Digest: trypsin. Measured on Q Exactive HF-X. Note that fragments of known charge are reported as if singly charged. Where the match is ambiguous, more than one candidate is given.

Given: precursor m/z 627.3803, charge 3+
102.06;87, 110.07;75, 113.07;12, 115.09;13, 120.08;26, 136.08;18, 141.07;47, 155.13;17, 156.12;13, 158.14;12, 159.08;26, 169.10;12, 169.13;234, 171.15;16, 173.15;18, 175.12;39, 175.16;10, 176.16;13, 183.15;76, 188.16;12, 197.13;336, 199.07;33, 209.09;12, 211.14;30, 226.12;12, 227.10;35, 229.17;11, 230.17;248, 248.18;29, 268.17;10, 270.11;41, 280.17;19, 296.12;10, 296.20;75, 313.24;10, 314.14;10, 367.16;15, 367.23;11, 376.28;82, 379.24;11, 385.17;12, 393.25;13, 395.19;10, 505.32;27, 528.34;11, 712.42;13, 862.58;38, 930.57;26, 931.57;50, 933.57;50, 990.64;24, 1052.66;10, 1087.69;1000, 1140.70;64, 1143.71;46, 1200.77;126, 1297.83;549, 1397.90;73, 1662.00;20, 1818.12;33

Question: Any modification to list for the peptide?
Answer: Yes, the following: a TMT 6/10/11-plex tag on K11 and a TMT 6/10/11-plex tag on K13.

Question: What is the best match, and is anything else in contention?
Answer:
  ASEPVVPLPQK(tmt)EK(tmt) 99%

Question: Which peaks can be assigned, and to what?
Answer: 1087.69 is y5+ | 1297.83 is y7+ | 197.13 is internal PV | 230.17 is whole tag | 169.13 is internal PV-CO | 1200.77 is y6+ | 102.06 is E immonium | 376.28 is y1+ | 183.15 is internal PL-CO | 296.20 is internal PVV | 141.07 is b2-H2O+ | 270.11 is b3-H2O+ | 862.58 is y3+ | 227.10 is internal EP | 211.14 is internal PL | 505.32 is y2+ | 159.08 is b2+ | 990.64 is y4+ | 367.16 is b4-H2O+ | 712.42 is internal PQK(tmt)E | 393.25 is internal PVVP | 209.09 is internal EP-H2O | 226.12 is internal PQ | 385.17 is b4+ | 296.12 is internal SEP-H2O | 314.14 is internal SEP

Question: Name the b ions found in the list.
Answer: b2 and b4.